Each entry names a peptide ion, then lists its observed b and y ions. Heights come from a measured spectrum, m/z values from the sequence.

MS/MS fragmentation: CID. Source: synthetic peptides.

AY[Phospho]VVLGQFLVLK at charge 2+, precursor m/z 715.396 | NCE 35
260.197 10 y2
315.074 15 b2
359.265 11 y3
414.142 30 b3
472.349 11 y4
513.211 39 b4
619.418 13 y5
626.295 50 b5
683.316 7 b6
747.476 8 y6
804.498 100 y7
811.375 8 b7
917.582 57 y8
958.443 10 b8
1016.650 23 y9
1071.527 17 b9
1115.719 11 y10
1170.596 27 b10
1283.680 16 b11

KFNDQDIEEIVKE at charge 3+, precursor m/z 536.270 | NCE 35
276.155 16 y2
309.179 2 y5++
373.700 4 y6++
375.224 19 y3
390.214 2 b3
430.242 2 y7++
431.209 15 b7++
487.756 23 y8++
488.308 19 y4
495.730 13 b8++
505.241 2 b4
551.785 4 y9++
560.251 13 b9++
609.298 2 y10++
616.793 20 b10++
617.350 38 y5
633.299 3 b5
666.320 36 y11++
730.375 100 b12++
739.854 3 y12++
746.393 19 y6
748.326 17 b6
859.477 1 y7
861.410 9 b7
974.504 1 y8
990.453 3 b8
1119.495 4 b9
1232.579 3 b10
1331.633 17 y11

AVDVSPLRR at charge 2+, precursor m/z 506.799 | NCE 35
171.113 3 b2
175.119 10 y1
271.182 12 y4++
286.140 10 b3
314.698 10 y5++
364.232 100 y6++
385.208 2 b4
421.746 16 y7++
471.280 2 y8++
472.240 3 b5
541.357 7 y4
628.389 5 y5
838.478 9 b8
842.484 2 y7

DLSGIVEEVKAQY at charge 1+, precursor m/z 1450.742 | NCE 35
486.256 4 b5
509.272 14 y4
585.324 6 b6
608.340 10 y5
714.367 12 b7
737.383 6 y6
843.409 23 b8
866.425 7 y7
942.478 38 b9
965.494 6 y8
1070.573 5 b10
1078.578 1 y9
1135.599 5 y10
1141.610 100 b11
1222.631 6 y11
1269.668 99 b12
1335.715 21 y12

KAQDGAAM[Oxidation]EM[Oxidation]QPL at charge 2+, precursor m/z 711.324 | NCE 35
229.155 31 y2
328.198 3 b3
357.213 4 y3
443.225 7 b4
459.703 1 b9++
500.246 3 b5
504.249 6 y4
533.221 5 b10++
571.283 18 b6
597.250 17 b11++
633.291 7 y5
642.321 14 b7
645.776 17 b12++
780.327 12 y6
789.356 15 b8
851.364 14 y7
918.399 11 b9
922.401 5 y8
979.422 10 y9
1065.434 20 b10
1094.449 6 y10
1193.493 100 b11
1222.508 2 y11

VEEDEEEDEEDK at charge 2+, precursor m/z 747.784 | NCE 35
229.118 16 b2
262.140 6 y2
358.161 8 b3
391.182 9 y3
473.188 11 b4
520.225 16 y4
602.230 13 b5
633.728 13 y10++
635.252 37 y5
698.250 19 y11++
731.273 15 b6
764.294 38 y6
860.316 14 b7
893.337 45 y7
975.343 11 b8
1022.380 28 y8
1104.385 9 b9
1137.407 45 y9
1233.428 9 b10
1266.449 100 y10
1348.455 6 b11
1395.492 4 y11

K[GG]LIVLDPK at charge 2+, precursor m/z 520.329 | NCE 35
244.166 63 y2
284.694 1 b4++
356.229 7 b2
359.193 3 y3
469.313 12 b3
472.277 3 y4
568.382 6 b4
571.345 10 y5
681.466 5 b5
684.429 15 y6
796.493 100 b6
797.513 33 y7

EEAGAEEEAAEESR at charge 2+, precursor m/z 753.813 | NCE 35
259.092 9 b2
262.151 23 y2
330.130 12 b3
387.151 6 b4
391.194 44 y3
396.180 1 y7++
458.188 18 b5
520.236 79 y4
525.223 4 y9++
560.741 4 y10++
587.231 28 b6
589.252 8 y11++
591.273 94 y5
624.771 79 y12++
662.310 89 y6
689.292 13 y13++
716.273 21 b7
791.353 78 y7
845.316 18 b8
916.353 20 b9
920.396 100 y8
987.390 25 b10
1049.438 91 y9
1116.433 17 b11
1120.475 17 y10
1177.497 32 y11
1245.475 11 b12
1248.534 27 y12
1332.507 5 b13
1377.576 2 y13

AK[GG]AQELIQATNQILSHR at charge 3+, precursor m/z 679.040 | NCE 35
257.143 1 b4++
312.178 3 y2
314.182 9 b2
385.219 7 b3
399.210 15 y3
434.243 2 y7++
484.767 4 y8++
498.777 3 b8++
512.294 14 y4
513.278 7 b4
520.286 5 y9++
534.296 2 b9++
584.315 7 y10++
584.820 3 b10++
625.378 11 y5
640.857 45 y11++
642.321 5 b5
697.399 11 y12++
705.870 4 b12++
753.437 10 y6
755.405 9 b6
761.920 6 y13++
762.412 11 b13++
818.954 2 b14++
825.950 35 y14++
861.468 100 y15++
862.471 81 b15++
867.480 8 y7
868.489 10 b7
931.000 3 b16++
968.527 8 y8
982.537 1 y16++
996.547 2 b8
1039.564 7 y9
1067.584 2 b9
1167.623 5 y10
1168.632 3 b10

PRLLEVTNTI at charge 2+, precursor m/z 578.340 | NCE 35
233.150 12 y2
254.161 4 b2
347.193 5 y3
367.245 2 b3
405.248 3 b7++
448.240 15 y4
462.269 23 b8++
480.329 16 b4
512.793 100 b9++
529.814 3 y9++
547.309 15 y5
609.372 24 b5
676.351 5 y6
708.440 62 b6
809.488 28 b7
902.519 2 y8
923.531 29 b8
1024.579 6 b9